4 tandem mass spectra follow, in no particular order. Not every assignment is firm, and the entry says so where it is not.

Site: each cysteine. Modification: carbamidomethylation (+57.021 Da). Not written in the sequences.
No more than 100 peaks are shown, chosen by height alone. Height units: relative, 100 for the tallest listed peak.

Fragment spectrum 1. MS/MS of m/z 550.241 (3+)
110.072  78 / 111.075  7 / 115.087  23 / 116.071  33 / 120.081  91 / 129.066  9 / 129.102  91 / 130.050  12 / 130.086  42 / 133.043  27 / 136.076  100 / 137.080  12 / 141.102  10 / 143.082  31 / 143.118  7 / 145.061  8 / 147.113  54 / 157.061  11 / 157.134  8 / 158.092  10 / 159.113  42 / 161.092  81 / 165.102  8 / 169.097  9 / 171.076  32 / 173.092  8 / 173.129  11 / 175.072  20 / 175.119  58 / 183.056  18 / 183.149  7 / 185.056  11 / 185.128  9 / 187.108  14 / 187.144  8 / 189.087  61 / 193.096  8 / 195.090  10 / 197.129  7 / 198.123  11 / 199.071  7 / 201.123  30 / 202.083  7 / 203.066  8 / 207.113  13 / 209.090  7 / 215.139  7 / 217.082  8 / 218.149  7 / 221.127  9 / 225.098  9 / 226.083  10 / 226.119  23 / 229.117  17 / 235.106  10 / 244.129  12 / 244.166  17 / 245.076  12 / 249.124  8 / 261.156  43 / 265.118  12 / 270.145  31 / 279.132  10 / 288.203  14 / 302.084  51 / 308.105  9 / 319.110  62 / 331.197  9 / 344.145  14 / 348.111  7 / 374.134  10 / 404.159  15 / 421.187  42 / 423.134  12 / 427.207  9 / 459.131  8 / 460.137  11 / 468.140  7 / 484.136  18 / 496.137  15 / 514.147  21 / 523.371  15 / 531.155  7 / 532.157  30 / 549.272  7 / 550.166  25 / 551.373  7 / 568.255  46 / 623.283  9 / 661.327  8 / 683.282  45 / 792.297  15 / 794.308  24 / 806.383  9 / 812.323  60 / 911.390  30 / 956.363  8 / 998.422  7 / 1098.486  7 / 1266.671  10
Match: unknown

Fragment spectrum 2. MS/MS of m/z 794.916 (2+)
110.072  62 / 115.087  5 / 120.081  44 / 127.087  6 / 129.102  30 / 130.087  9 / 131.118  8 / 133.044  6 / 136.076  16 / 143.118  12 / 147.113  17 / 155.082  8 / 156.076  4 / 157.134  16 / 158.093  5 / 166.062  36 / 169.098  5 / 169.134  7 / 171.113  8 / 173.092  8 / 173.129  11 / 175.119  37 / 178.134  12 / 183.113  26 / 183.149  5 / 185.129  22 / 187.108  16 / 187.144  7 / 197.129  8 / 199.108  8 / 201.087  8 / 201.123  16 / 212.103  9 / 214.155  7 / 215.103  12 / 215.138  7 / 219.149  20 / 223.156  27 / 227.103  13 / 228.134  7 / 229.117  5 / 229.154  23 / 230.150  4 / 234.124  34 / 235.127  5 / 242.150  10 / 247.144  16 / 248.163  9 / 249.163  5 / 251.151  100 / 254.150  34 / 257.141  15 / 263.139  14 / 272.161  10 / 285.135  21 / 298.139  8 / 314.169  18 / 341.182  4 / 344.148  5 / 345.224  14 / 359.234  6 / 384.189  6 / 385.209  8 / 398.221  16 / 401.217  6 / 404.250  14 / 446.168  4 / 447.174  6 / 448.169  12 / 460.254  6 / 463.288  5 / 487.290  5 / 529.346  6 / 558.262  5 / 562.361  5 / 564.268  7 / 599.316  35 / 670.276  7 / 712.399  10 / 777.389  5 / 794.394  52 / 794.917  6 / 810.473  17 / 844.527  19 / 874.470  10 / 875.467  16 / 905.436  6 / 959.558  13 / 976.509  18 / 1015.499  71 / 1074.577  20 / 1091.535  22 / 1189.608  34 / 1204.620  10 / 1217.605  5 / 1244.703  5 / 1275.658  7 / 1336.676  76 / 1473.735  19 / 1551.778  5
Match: LHFDDDTTLAVLAR picked at isotope +2 - almost certain
Modified residues: none
Fragment annotation:
110.07: imm H
120.08: imm F
158.09: y1-NH3
175.12: y1
223.16: a2
251.15: b2
398.22: b3
529.35: y5
844.53: y8
959.56: y9
1074.58: y10
1189.61: y11
1336.68: y12
1473.74: y13

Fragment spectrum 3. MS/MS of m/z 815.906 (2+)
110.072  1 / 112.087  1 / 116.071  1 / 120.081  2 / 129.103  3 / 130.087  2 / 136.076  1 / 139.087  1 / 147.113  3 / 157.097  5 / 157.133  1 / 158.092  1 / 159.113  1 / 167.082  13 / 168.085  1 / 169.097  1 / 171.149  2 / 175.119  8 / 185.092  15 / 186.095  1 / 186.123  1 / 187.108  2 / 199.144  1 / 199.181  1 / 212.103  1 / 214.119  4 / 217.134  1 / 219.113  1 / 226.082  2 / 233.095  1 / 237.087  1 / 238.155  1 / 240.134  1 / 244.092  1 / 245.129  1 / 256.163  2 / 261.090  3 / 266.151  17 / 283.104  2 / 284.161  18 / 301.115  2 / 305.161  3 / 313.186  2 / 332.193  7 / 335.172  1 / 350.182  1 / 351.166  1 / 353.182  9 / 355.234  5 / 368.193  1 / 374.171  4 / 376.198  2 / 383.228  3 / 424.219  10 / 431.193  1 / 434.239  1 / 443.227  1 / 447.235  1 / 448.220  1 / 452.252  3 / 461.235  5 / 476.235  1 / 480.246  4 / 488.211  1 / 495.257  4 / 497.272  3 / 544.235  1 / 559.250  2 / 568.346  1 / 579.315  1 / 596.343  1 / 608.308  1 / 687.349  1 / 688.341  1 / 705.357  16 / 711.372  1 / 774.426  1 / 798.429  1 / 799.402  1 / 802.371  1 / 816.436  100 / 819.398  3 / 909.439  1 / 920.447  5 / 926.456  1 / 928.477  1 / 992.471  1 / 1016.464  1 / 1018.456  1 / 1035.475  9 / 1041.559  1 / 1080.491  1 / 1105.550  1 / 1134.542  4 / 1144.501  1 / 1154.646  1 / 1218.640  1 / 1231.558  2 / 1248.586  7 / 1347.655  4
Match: PSVVNVDTNPFEGQK - almost certain
Modified residues: none
Fragment annotation:
120.08: imm F
129.10: y1-H2O
130.09: y1-NH3
147.11: y1
157.10: a2
159.11: internal SV-CO
167.08: b2-H2O
168.09: b2-H2O iso1
169.10: internal SV-H2O
171.15: internal VV-CO
185.09: b2
186.10: b2 iso1
186.12: internal VN-CO
187.11: internal SV
199.14: internal VV
212.10: internal NP
214.12: internal VN
217.13: internal PF-CO
245.13: internal PF
256.16: a3
266.15: b3-H2O
284.16: b3
313.19: internal VVN
332.19: y3
355.23: a4
374.17: internal PFE
383.23: b4
431.19: internal PFEG
443.23: y4-H2O
461.24: y4
480.25: b5-NH3
488.21: internal NPFE
497.27: b5
559.25: internal PFEGQ
568.35: a6
579.32: b6-NH3
596.34: b6
608.31: y5
687.35: y6-H2O
705.36: y6
711.37: b7
802.37: y7-NH3
819.40: y7
909.44: b9-NH3
920.45: y8
926.46: b9
1018.46: y9-NH3
1035.48: y9
1134.54: y10
1231.56: y11-NH3
1248.59: y11
1347.66: y12

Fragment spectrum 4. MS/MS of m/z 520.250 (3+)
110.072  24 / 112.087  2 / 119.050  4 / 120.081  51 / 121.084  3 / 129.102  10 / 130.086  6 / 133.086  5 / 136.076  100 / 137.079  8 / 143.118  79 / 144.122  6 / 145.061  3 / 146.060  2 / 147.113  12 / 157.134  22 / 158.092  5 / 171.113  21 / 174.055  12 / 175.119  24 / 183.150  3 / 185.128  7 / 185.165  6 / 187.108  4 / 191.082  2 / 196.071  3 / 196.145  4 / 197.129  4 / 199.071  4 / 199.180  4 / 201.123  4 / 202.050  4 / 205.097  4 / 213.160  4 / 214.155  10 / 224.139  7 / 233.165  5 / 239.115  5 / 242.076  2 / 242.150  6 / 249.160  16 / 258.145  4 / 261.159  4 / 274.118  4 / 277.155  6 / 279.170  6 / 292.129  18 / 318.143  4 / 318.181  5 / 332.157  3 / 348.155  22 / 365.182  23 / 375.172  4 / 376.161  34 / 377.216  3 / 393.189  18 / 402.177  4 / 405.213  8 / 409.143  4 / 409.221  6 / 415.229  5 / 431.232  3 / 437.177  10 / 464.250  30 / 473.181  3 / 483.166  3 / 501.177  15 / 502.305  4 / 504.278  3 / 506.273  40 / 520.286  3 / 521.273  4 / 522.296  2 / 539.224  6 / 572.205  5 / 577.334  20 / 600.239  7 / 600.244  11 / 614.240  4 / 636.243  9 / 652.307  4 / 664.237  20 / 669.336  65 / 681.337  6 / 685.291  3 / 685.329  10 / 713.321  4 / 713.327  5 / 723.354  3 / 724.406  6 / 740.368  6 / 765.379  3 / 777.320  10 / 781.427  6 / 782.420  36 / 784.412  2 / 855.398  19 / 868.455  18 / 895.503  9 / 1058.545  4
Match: M[+15.9949]DTHYLLYIW[+31.9898]R - highly likely
Modified residues: oxidation on M1 and dioxidation on W10
Fragment annotation:
110.07: imm H
112.09: imm R-NH3
136.08: imm Y
137.08: imm Y iso1
158.09: y1-NH3
175.12: y1
199.07: b2-CH4SO
376.16: y2-NH3
393.19: y2
402.18: internal THY
437.18: b4-CH4SO
473.18: a4
483.17: b4-H2O
501.18: b4
506.27: y3
600.24: b5-CH4SO
636.24: a5
652.31: y4-NH3
664.24: b5
669.34: y4
713.33: b6-CH4SO
777.32: b6
782.42: y5
895.50: y6

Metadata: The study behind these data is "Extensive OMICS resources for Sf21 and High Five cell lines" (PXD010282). Species in the dataset: Spodoptera frugiperda and Trichoplusia ni. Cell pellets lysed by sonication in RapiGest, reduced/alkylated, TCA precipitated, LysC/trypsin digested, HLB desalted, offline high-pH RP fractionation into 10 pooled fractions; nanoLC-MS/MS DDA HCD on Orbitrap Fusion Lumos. Enzyme: trypsin. Processing: isotope clusters collapsed and converted to charge 1; other peaks left as measured.